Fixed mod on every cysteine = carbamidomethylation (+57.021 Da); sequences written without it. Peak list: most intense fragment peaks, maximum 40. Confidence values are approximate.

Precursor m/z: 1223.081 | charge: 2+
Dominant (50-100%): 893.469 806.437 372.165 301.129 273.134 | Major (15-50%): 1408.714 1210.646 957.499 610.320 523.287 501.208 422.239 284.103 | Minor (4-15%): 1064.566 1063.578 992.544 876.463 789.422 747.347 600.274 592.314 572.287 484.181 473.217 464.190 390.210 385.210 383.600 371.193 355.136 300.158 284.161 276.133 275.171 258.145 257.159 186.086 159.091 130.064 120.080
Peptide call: NWAEVFGEGNMFAVSPVSTFQK (near certain)
Monoisotopic mass: 2444.1471 Da
Explained intensity: 87%
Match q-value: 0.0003
Stretches of unproven order: N1-W2, G7-M11, P16-V17, Q21-K22
Fragment matches:
* 120.080 = imm(F)
* 159.091 = imm(W)
* 257.159 = y2-H2O+
* 258.145 = y2-NH3+
* 273.134 = a2+
* 275.171 = y2+
* 276.133 = int(FQ)
* 284.103 = b2-NH3+
* 284.161 = int(VSP)
* 300.158 = int(AEV)
* 301.129 = b2+
* 355.136 = b3-NH3+
* 371.193 = int(SPVS)
* 372.165 = b3+
* 385.210 = int(PVST)
* 422.239 = y3+
* 473.217 = a4+
* 484.181 = b4-NH3+
* 501.208 = b4+
* 523.287 = y4+
* 572.287 = a5+
* 592.314 = y5-H2O+
* 600.274 = b5+
* 610.320 = y5+
* 747.347 = b6+
* 789.422 = y7-NH3+
* 806.437 = y7+
* 893.469 = y8+
* 992.544 = y9+
* 1063.578 = y10+
* 1210.646 = y11+

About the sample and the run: The proteins underwent trypsin digestion. The spectra were recorded on Orbitrap Fusion Lumos.